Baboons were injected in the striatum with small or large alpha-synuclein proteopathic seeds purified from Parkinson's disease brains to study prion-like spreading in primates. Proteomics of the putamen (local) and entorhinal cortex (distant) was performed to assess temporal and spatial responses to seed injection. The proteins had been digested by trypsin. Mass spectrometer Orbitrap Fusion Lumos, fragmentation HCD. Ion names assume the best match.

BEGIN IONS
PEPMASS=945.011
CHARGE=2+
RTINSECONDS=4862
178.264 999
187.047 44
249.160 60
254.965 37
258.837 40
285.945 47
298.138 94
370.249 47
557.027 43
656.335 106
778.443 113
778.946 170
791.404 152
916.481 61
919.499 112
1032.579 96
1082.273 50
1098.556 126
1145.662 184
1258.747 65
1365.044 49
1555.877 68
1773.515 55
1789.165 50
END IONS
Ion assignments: 791.404 -> y7; 919.499 -> y8; 1032.579 -> y9; 1145.662 -> y10; 1258.747 -> y11; 1555.877 -> y14; 778.443 -> y14^2+; 298.138 -> internal-PEA; 778.946 -> y14^2+ isotope
Rank 1: DAFPEAIIIKPSDIFGR [high, 90%]
Modifications: none | Monoisotopic mass: 1888.0094 Da | Explained intensity: 37% | Cleavages seen: 6 of 16 | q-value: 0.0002 | Protein: NADH dehydrogenase [ubiquinone] 1 alpha subcomplex subunit 9, mitochondrial (NDUFA9, A0A096MT44) | Measured neutral mass: 1888.007 Da